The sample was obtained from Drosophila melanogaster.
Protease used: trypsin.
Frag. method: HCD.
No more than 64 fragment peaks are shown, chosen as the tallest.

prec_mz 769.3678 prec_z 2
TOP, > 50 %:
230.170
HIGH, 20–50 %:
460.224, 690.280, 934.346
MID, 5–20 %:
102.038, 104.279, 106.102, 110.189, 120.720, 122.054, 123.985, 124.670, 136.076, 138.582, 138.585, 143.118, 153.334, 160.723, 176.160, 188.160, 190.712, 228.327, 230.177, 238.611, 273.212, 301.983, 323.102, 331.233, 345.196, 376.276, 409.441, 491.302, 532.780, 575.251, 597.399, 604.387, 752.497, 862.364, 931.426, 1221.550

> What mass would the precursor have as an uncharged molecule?
The value is 1536.721 Da, the product of (m/z − 1.00728) and 2.

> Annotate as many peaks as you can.
376.276 y1; 491.302 y2; 604.387 y3; 345.196 b1; 460.224 b2; 575.251 b3; 690.280 b4; 934.346 b6; 230.170 whole tag

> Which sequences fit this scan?
[TMT6plex]-DDDDEDLDK[TMT6plex], 99%

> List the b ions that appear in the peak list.
b1, b2, b3, b4 and b6.

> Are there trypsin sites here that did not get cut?
No site was missed.

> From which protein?
Eukaryotic translation initiation factor 5B (eIF5B, Q9NJH7), residues 140 to 148 (not unique: other genes encoding it, 2).

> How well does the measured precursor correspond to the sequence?
With a calculated m/z of 769.3671, the error comes to +0.9 ppm.